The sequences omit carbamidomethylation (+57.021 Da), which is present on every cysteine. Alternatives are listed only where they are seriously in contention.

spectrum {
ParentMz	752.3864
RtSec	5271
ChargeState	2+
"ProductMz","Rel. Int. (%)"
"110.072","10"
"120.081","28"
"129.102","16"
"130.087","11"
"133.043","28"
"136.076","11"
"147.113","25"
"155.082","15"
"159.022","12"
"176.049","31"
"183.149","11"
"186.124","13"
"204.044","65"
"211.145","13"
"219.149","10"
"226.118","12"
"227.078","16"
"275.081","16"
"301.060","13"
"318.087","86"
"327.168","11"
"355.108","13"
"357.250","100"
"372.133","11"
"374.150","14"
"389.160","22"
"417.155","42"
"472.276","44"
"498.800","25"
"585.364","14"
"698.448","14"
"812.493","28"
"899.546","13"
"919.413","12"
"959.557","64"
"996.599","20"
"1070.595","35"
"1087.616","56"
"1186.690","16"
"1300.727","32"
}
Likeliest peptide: (carb)-CNVQFNLLDPLK
Probability: 0.99
Other possibilities: n/a
Elemental formula: C66H106N18O20S | Monoisotopic mass: 1502.7551 Da | Explained intensity: 78% | Cleavages seen: 10 of 11 | Residues the ladder does not order: P10-L11
Ions assigned: imm F (120.081) | y1-H2O (129.102) | y1-NH3 (130.087) | imm C(cam) (133.043) | y1 (147.113) | a1 (176.049) | internal-PL-CO (183.149) | b1 (204.044) | internal-PL (211.145) | b2-NH3 (301.060) | b2 (318.087) | y3 (357.250) | a3 (389.160) | b3 (417.155) | y4 (472.276) | y5 (585.364) | y6 (698.448) | y7 (812.493) | b7 (919.413) | y8 (959.557) | y9-NH3 (1070.595) | y9 (1087.616) | y10 (1186.690) | y11 (1300.727)

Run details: The sample was obtained from Homo sapiens. Experimental condition: strain: U2OS; treatment: hydroxyurea; time: 24 h; extract: His10-SUMO-2 conjugate purification (denaturing). The proteins were cleaved with trypsin. Fragmented by HCD.